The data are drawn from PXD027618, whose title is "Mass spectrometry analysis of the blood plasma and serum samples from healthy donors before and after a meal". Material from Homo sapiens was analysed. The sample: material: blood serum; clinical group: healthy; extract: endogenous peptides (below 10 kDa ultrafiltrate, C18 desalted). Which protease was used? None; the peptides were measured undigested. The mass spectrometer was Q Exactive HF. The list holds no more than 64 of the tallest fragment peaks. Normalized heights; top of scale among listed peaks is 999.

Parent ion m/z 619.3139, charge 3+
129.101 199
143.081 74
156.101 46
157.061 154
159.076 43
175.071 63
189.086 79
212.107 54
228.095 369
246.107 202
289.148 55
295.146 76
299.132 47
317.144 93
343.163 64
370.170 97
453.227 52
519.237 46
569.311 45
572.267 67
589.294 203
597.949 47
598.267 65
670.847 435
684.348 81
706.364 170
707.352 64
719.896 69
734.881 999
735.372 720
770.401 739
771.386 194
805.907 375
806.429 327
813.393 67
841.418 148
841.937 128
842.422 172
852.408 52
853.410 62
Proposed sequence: SSAAAGAPSRASPGVPSERT
Estimated probability: 90%
Precursor mass error: +0.8 ppm
Bonds covered: 8 of 19
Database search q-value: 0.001
From protein: Latent-transforming growth factor beta-binding protein 1 (LTBP1, Q14766)
Protein positions: 65-84
Taxon: Homo sapiens
Order taken from the database: P8-S12, P13-V15, P16-T20
Labelled peaks:
589.294 → y5
295.146 → y5^2
842.422 → y8
670.847 → y13^2
706.364 → y14^2
734.881 → y15^2
770.401 → y16^2
805.907 → y17^2
841.418 → y18^2
175.071 → b2
246.107 → b3
317.144 → b4
572.267 → y5-NH3
157.061 → b2-H2O
228.095 → b3-H2O
299.132 → b4-H2O
370.170 → b5-H2O
289.148 → a4
143.081 → int AA
159.076 → int SA